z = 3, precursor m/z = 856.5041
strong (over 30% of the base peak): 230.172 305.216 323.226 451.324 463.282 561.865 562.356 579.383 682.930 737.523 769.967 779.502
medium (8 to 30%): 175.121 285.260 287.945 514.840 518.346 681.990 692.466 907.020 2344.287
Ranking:
1) [+304.2071]-K[+304.2071]LGQSIESSYSSIQK[+304.2071] (prob. 0.99)
Modified residues: a TMTpro tag on the N-terminus, a TMTpro tag on K1 and a TMTpro tag on K15
Elemental formula: C95[13C]21H194N22[15N]6O35
Calculated monoisotopic mass: 2566.4788 Da
Precursor mass error: +4.5 ppm
Intensity explained: 59%
From protein: Anaphase-promoting complex subunit 4 (Anapc4, Q91W96)
Location: 332-346
Protein's organism: Mus musculus
Observed mass: 2566.490 Da
Residues the ladder does not order: L2-Q4, I6-E7, Y10-S11
Peak identities: cleaved tag (305.216); y1 (451.324); b4++ (518.346); b5++ (561.865); y2-NH3 (562.356); y2 (579.383); b7++ (682.930); y3 (692.466); b1 (737.523); b9++ (769.967); y4 (779.502)

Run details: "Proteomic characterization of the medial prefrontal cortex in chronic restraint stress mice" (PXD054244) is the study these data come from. Species of origin: Mus musculus. The sample was digested using trypsin. Which instrument? Orbitrap Fusion Lumos.